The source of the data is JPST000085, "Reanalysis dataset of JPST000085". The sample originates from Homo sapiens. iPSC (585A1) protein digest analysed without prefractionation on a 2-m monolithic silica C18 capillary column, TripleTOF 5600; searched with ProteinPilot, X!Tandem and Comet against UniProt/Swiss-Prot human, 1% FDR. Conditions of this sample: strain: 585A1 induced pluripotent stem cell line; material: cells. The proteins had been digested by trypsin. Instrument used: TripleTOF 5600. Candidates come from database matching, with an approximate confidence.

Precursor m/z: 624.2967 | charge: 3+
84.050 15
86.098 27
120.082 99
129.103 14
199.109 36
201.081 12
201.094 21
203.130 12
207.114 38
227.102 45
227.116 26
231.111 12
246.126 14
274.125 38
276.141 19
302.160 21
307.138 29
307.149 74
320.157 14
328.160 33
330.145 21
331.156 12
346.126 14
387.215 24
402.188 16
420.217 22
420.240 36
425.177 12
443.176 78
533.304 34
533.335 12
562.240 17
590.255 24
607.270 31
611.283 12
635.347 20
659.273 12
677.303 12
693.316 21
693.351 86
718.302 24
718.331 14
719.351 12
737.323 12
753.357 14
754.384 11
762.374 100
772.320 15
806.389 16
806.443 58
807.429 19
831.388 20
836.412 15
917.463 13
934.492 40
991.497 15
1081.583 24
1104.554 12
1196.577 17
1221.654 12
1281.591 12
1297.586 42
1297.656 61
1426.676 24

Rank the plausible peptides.
(+42.01)-ASFPETDFQIC(+57.02)LLC(+57.02)K
Assignment confidence: 99%
Next best: none found

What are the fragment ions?
y2+ 307.14; y4+ 533.30; y5+ 693.35; y7+ 934.49; y9+ 1196.58; y11+ 1426.68; y12++ 762.37; y1-H2O+ 129.10; y7-NH3+ 917.46; y12-H2O++ 753.36; b3-H2O+ 330.15; b7-H2O+ 772.32; a3+ 320.16; int. ETD 346.13; int. PETD 443.18; imm(L/I) 86.10; imm(F) 120.08

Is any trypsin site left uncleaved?
There are none.

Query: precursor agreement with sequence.
The mass error is +2.2 ppm, as the calculated m/z is 624.2953.